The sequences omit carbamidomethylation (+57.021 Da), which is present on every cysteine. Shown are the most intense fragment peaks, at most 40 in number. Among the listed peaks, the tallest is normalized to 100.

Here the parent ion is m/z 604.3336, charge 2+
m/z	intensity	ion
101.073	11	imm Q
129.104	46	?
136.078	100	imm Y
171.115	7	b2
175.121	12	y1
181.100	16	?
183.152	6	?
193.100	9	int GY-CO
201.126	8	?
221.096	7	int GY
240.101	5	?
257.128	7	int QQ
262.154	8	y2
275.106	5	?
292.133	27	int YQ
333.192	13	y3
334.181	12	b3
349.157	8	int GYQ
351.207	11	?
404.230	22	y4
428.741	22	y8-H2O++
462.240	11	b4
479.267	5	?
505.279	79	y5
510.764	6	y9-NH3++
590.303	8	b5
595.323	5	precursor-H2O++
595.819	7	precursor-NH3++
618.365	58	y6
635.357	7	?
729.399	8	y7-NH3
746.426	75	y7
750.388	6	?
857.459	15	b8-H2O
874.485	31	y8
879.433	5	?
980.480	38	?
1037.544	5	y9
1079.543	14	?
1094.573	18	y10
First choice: LGYQQITAASR (99%)
Modified residues: none
Molecular formula: C52H86N16O17
Precursor mass error: +14.0 ppm
Bond coverage: 10 of 10
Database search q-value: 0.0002
Protein match: Oxidoreductase (CKN69_06780, A0A7Z8CYF0)
Residues: 179-189
Observed mass: 1206.653 Da
Order taken from the database: none
Probable second peptide in the scan: KVTEDFEALR, 2+, precursor 604.33. Ions: 635.357 (y5), 750.388 (y6), 879.433 (y7), 980.480 (y8)

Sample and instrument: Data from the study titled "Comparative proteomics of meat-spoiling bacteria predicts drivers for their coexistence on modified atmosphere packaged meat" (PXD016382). Recorded for this sample: material: bacterial cells; medium: meat simulation medium; time: exponential growth phase. Protease for the digest: trypsin. Recorded with HCD fragmentation (instrument: Q Exactive HF-X).